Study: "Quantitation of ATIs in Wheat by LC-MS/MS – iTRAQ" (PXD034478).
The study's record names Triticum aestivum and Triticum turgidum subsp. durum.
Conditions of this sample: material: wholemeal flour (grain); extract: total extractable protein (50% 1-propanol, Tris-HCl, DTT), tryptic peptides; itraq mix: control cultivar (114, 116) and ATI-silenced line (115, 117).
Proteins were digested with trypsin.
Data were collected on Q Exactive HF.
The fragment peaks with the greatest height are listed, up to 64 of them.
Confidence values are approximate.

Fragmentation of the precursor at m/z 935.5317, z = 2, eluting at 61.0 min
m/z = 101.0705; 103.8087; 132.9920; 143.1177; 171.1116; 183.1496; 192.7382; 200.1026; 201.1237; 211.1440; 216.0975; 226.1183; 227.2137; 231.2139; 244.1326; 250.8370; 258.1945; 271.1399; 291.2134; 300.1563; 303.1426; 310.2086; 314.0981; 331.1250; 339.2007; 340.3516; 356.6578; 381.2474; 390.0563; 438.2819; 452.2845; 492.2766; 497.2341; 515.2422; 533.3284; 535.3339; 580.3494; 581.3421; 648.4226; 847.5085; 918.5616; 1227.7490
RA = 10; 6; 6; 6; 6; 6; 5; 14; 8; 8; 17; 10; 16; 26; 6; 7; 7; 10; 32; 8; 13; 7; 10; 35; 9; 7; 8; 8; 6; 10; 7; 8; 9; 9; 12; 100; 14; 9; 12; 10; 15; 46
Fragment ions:
101.0705 → imm. Q
143.1177 → internal VA-CO
171.1116 → internal VA
183.1496 → internal PL-CO
200.1026 → internal AQ
211.1440 → internal PL
216.0975 → b2
226.1183 → internal QP
271.1399 → internal AAQ
291.2134 → y1
300.1563 → internal DLA
310.2086 → internal PLV
314.0981 → b3-NH3
331.1250 → b3
339.2007 → internal QPL
381.2474 → internal PLVA
438.2819 → y2
452.2845 → internal PLVAA
497.2341 → b5-H2O
515.2422 → b5
535.3339 → y3
648.4226 → y4
847.5085 → y6
918.5616 → y7
1227.7490 → y10
Peptide call: SQDLAQPLVAAQIPFK[+144.1021]
Confidence in the match: 99%
Modified residues: an iTRAQ 4-plex tag on K16; Calculated monoisotopic mass: 1869.0482 Da; Precursor error: +0.4 ppm; Intensity explained: 72%; Cleavages seen: 10 of 15; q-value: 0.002